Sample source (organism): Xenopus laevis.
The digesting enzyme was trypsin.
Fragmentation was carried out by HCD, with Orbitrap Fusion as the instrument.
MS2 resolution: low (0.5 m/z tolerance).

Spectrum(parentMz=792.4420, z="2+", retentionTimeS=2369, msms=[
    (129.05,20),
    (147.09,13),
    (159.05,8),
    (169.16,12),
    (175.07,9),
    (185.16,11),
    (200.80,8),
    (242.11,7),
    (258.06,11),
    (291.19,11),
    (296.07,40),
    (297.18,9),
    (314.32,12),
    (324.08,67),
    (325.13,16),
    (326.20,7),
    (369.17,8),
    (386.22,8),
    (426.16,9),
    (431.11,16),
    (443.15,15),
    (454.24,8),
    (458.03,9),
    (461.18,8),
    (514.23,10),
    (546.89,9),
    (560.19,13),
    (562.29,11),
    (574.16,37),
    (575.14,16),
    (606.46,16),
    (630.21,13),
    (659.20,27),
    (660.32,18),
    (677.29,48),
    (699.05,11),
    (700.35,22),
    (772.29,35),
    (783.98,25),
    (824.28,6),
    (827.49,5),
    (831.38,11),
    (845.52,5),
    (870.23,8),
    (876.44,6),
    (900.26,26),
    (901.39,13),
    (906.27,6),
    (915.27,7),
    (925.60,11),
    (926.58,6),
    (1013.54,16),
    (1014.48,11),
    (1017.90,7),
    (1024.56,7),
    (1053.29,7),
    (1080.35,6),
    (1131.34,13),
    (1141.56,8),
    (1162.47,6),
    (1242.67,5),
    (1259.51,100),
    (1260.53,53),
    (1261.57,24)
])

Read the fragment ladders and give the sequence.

Charge 2+ and m/z 792.4420 put the neutral mass of the precursor at 1582.869 Da.

From the C-terminus, the y series, with water plus one proton (19.018) as its origin:
y1 175.07: +156.05 = R
y3 431.11: +256.04 = a gap consistent with K/Q + K/Q
y4 560.19: +129.08 = E
y5 659.20: +99.01 = V
y6 772.29: +113.09 = L/I
y8 1013.54: +241.25 = maybe K/Q + L/I; order not shown
y9 1141.56: +128.02 = K/Q
Step from the last y ion to MH+: 442.32 = a gap, left open

Series: b; read from: N-terminus; start: a proton (1.007):
b2 185.16: +184.15 = maybe A + L/I, or P + S; order not shown
b4 443.15: +257.99 = a gap consistent with E + E
b? 1024.56: +581.41 = a gap, left open

These steps get as far as (184.15 Da)(257.99 Da)(K/Q)(241.25 Da)LVE(256.04 Da)R, leaving the gaps open. Leu and Ile weigh the same, so both are written L.

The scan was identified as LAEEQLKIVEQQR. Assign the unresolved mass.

184.15: LA, 184.121 by calculation
257.99: EE, 258.085 by calculation
241.25: LK, 241.179 by calculation
256.04: QQ, 256.117 by calculation
Calculated mass 1582.868 Da; observed 1582.869 Da.

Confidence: very strong, 99%
Fragment annotation:
ion	m/z
y1	175.07
y3	431.11
y4	560.19
y5	659.20
y6	772.29
y8	1013.54
y9	1141.56
y11 2+	700.35
b2	185.16
b4	443.15
b9	1024.56
b3-H2O	296.07
y8 iso1	1014.48